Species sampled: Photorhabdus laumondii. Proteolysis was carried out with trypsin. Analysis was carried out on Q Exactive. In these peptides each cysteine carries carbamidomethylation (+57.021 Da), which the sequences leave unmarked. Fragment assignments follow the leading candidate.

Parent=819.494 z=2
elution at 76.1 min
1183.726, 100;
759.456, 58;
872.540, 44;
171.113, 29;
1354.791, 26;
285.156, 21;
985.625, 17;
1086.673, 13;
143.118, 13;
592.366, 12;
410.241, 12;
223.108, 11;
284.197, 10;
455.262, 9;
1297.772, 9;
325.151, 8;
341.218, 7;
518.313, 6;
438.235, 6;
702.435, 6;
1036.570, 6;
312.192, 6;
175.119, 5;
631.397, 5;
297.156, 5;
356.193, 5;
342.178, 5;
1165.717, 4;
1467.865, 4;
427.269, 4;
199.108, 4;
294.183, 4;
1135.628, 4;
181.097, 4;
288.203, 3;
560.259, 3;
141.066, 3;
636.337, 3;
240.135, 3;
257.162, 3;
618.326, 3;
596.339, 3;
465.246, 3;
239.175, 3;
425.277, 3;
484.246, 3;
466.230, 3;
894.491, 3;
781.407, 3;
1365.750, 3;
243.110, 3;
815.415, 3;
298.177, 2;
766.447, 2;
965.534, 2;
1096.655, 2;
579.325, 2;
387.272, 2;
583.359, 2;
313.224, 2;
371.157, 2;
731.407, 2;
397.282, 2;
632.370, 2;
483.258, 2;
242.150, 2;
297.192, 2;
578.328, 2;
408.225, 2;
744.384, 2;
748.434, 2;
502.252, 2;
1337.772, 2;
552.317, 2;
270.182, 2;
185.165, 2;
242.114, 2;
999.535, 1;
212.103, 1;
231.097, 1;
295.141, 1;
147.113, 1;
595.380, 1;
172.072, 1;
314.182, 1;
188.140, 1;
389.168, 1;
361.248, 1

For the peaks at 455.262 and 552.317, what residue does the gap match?
Observed 97.055, residue mass 97.053, matched to proline (P).

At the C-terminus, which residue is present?
R, arginine.

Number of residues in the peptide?
16 residues in total.

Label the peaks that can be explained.
1183.726 → y11
759.456 → y7
872.540 → y8
171.113 → b2
1354.791 → y13
285.156 → IGN internal
985.625 → y9
1086.673 → y10
143.118 → a2
592.366 → y11(2+)
284.197 → b3
455.262 → b5
1297.772 → y12
341.218 → b4
518.313 → y4
438.235 → b5-NH3
702.435 → y6
312.192 → PTL internal
175.119 → y1
631.397 → y5
1165.717 → y11-H2O
1467.865 → y14
427.269 → a5
199.108 → PT internal
294.183 → PTL-H2O internal
181.097 → PT-H2O internal
288.203 → y2
636.337 → b7-NH3
425.277 → PTLI internal
766.447 → b8
387.272 → y3
583.359 → y11-H2O(2+)
313.224 → a4
242.150 → IGA internal
748.434 → b8-H2O
1337.772 → y13-NH3
552.317 → b6
270.182 → VIG internal
212.103 → NP internal
172.072 → GN internal

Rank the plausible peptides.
{"AVIGNPTLIGAIMVLR": "99%"}
Further peaks fit a co-eluting peptide: SATELVAALSDFATLK (2+, m/z 818.94): y1 147.113, y3 361.248, b4 389.168, b5 502.252, y7 781.407, y8 894.491, y9 965.534, y10 1036.570, y11 1135.628